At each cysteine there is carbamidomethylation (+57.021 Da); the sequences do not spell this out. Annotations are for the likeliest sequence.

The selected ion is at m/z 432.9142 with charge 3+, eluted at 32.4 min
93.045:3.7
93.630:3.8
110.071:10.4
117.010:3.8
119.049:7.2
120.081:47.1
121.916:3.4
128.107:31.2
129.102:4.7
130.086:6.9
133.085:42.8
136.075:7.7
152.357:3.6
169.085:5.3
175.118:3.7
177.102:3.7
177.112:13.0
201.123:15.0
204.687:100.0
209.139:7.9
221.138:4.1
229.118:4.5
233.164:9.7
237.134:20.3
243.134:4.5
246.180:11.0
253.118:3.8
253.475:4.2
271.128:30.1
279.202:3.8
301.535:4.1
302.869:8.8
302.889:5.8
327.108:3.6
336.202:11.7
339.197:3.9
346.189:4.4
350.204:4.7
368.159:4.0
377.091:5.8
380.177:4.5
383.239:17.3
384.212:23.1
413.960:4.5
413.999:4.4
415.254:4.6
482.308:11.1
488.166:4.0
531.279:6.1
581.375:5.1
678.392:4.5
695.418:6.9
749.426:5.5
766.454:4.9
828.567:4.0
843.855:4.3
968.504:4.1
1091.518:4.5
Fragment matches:
246.18 → y2
383.24 → y3
482.31 → y4
581.38 → y5
695.42 → y6
766.45 → y7
271.13 → b2
384.21 → b3
531.28 → b4
129.10 → y1-H2O
130.09 → y1-NH3
678.39 → y6-NH3
749.43 → y7-NH3
253.12 → b2-H2O
128.11 → a1
243.13 → a2
336.20 → int(VVH)
110.07 → imm. H
120.08 → imm. F
Possible peptides:
- (ac)-LDLFANVVHVK, 85%
- none of these, 15%
Modifications: acetylation on the N-terminus | Molecular formula: C61H97N15O16 | Calculated monoisotopic mass: 1295.7238 Da | Share of listed intensity explained: 41% | Bond coverage: 8 of 10 | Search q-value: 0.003 | Protein: Isocitrate dehydrogenase [NAD] subunit, mitochondrial (Idh3b, Q91VA7) | Residues: 135-145 | Taxon: Mus musculus | Order not fixed by the main ion series: L1-D2, V10-K11

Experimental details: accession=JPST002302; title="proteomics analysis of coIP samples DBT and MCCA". In terms of species, the sample is from Mus musculus. The sample: genotype: wild type; treatment: anti-MCCA antibody pull-down. Proteins were subjected to digestion with trypsin. The peptide ions were fragmented by HCD; the mass spectrometer was Q Exactive.